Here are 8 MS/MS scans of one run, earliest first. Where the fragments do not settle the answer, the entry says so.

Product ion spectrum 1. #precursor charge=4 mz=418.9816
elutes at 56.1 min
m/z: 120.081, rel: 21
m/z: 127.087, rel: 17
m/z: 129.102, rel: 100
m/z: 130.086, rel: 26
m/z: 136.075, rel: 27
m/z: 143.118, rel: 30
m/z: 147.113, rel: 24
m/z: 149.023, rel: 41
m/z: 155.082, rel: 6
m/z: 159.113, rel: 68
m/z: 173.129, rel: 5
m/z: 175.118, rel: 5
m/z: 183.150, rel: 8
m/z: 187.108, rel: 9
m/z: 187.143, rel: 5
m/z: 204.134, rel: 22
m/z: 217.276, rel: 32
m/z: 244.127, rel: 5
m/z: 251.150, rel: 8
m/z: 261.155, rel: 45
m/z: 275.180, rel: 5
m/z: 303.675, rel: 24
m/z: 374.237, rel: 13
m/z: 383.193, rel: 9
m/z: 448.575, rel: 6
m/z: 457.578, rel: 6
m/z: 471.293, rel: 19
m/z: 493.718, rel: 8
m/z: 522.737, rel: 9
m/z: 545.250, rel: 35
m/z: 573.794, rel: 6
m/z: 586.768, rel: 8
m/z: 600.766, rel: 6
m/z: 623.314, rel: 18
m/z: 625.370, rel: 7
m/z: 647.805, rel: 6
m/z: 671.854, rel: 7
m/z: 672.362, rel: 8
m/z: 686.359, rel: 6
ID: no confident match

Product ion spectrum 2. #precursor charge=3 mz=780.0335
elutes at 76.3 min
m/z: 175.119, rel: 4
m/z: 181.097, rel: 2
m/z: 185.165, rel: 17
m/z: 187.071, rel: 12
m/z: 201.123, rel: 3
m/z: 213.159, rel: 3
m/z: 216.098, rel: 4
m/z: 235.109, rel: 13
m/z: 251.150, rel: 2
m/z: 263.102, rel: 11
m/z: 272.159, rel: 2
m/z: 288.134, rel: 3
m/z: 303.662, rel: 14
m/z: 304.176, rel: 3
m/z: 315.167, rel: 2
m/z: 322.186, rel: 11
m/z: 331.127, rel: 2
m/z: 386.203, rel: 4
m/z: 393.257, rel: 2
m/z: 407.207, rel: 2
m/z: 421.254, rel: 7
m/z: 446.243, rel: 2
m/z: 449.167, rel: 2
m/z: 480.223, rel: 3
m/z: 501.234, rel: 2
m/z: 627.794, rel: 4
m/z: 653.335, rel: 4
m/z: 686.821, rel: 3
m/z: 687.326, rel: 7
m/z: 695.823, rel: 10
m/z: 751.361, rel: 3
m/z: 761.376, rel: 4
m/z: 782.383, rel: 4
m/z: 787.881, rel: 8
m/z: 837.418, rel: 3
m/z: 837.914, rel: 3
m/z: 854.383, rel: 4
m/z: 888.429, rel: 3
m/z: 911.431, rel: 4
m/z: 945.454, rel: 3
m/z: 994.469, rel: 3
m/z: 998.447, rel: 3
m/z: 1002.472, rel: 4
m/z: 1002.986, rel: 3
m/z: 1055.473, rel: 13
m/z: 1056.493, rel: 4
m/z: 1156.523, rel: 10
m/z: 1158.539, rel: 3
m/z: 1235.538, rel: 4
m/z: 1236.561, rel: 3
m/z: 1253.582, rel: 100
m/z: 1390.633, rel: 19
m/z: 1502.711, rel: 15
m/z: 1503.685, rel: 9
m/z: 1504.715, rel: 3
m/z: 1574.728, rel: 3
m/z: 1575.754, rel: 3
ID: no confident match

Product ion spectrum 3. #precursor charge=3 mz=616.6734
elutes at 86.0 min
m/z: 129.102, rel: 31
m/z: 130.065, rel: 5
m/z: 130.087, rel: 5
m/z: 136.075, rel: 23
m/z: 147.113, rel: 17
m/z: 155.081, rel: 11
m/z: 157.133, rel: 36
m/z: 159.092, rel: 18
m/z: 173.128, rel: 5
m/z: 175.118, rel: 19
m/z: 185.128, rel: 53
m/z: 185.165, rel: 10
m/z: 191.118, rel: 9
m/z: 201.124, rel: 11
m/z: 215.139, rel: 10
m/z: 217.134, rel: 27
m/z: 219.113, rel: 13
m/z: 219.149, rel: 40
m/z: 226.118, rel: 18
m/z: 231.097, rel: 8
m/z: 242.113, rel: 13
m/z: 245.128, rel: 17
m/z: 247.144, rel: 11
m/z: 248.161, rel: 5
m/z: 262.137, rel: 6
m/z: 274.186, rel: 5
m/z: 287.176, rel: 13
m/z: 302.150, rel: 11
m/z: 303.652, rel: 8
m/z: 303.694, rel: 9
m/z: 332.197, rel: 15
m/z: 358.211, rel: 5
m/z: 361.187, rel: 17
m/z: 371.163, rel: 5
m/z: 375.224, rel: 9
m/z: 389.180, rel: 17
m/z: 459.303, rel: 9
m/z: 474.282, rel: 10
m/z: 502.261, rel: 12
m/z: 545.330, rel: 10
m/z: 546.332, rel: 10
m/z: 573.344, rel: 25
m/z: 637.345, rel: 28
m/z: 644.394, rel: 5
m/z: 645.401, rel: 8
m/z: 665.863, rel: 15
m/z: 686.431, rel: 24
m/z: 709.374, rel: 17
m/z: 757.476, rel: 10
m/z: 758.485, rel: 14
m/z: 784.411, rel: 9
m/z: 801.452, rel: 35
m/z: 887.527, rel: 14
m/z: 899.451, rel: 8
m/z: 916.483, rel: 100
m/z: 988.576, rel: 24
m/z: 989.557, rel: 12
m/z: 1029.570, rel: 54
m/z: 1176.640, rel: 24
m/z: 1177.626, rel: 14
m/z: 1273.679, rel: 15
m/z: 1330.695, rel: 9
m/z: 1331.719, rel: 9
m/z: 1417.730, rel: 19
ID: unknown

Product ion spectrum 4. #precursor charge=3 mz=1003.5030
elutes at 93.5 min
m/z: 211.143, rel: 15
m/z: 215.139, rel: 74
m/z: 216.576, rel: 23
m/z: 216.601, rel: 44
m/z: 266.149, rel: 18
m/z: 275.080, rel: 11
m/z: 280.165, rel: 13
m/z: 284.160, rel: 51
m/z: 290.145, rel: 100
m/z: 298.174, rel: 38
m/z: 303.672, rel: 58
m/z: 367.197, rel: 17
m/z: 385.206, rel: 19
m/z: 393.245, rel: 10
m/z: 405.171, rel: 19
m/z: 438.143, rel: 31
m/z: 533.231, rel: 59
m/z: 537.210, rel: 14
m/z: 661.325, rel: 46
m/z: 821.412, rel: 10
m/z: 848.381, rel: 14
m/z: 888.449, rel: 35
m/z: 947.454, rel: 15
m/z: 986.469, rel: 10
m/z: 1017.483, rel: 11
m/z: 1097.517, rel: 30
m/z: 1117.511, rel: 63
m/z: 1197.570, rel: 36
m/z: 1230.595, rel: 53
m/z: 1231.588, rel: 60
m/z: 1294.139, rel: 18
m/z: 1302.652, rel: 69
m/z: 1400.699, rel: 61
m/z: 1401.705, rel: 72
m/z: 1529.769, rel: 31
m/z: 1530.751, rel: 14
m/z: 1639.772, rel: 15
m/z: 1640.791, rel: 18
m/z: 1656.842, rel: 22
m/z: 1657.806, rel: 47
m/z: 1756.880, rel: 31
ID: none found

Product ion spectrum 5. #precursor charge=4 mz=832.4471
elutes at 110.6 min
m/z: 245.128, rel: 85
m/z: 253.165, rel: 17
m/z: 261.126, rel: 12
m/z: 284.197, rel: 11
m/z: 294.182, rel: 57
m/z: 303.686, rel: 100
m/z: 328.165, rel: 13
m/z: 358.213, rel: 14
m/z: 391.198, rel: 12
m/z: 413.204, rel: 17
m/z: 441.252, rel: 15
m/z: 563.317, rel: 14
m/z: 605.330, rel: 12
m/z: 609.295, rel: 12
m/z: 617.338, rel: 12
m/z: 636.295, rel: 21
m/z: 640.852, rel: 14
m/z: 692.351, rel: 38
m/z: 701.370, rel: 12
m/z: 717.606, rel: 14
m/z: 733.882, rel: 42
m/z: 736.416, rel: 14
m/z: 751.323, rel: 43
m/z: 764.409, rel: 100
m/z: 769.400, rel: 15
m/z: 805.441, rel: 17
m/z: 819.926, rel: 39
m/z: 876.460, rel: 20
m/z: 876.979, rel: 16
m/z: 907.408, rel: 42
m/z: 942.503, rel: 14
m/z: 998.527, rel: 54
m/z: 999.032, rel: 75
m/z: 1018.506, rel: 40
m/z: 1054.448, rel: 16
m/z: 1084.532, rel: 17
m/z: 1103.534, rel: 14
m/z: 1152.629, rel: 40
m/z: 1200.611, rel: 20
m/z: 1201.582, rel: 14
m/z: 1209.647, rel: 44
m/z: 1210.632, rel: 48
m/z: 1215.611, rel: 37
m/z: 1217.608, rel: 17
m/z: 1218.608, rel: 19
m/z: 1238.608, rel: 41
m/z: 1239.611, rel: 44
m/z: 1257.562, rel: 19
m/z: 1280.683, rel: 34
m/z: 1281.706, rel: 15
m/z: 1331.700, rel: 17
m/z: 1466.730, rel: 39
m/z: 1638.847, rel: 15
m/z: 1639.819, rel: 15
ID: unknown

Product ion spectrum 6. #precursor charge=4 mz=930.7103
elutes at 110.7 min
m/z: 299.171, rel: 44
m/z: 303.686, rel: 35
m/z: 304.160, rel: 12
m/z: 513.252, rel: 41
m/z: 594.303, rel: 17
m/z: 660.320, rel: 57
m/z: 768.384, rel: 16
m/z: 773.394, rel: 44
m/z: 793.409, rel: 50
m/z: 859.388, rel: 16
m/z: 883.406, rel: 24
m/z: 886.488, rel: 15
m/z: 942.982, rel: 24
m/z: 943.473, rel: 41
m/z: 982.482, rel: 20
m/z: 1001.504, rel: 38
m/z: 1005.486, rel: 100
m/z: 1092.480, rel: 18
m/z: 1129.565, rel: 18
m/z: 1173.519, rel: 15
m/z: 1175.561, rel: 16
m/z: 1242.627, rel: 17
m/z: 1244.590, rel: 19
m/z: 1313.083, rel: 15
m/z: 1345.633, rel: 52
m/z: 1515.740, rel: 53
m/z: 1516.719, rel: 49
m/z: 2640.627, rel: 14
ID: none found

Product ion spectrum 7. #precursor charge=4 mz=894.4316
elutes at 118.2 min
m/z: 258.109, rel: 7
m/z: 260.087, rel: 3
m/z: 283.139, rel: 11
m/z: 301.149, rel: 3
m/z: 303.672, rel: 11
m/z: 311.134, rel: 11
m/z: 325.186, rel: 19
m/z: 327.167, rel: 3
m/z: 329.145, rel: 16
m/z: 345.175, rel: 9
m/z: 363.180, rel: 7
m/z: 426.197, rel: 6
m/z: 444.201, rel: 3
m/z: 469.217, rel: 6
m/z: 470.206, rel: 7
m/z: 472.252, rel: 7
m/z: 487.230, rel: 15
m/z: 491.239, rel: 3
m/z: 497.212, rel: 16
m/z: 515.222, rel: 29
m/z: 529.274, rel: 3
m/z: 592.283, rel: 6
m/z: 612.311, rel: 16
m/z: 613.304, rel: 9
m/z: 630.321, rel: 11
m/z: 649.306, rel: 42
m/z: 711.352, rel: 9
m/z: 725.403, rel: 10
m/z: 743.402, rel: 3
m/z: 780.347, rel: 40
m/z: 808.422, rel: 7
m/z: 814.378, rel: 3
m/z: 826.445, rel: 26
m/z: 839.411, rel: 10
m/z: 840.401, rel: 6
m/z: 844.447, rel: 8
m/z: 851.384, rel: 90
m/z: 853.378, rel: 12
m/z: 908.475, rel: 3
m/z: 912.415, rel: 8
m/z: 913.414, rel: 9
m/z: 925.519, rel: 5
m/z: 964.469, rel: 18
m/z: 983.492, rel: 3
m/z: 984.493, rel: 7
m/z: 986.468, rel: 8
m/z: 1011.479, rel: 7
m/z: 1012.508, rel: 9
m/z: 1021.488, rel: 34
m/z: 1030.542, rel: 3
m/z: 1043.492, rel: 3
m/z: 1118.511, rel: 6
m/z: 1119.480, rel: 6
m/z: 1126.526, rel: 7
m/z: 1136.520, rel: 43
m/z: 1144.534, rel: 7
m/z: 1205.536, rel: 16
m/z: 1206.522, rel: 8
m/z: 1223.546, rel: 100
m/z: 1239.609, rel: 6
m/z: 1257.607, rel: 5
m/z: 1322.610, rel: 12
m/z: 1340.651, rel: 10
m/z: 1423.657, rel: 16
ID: no peptide assigned

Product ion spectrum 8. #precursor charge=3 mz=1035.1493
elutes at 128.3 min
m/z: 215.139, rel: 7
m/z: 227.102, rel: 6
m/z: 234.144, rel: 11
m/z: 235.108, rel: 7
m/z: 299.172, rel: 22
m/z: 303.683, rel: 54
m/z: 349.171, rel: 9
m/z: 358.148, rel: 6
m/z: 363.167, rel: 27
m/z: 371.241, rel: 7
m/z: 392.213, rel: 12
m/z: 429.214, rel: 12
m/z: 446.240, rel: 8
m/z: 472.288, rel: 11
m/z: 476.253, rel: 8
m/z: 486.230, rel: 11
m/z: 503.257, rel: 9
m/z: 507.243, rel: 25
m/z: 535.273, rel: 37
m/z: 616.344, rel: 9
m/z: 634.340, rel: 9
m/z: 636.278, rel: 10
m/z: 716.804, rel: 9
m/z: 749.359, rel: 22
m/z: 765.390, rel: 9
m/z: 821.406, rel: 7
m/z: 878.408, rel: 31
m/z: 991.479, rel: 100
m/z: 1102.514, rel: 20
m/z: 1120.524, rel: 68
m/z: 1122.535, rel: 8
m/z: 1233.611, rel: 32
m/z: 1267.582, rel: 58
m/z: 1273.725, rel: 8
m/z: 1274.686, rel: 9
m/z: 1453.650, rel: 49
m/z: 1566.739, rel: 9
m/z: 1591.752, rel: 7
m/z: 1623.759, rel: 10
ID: no reliable match

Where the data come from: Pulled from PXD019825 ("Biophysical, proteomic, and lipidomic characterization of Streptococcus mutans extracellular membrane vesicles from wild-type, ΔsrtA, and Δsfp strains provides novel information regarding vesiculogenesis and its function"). Species: Streptococcus mutans serotype C. Conditions of this sample: material: cytoplasmic membrane; medium: Terleckyj defined medium; genotype: wild type. The protease here was trypsin. Acquisition instrument: Q Exactive HF.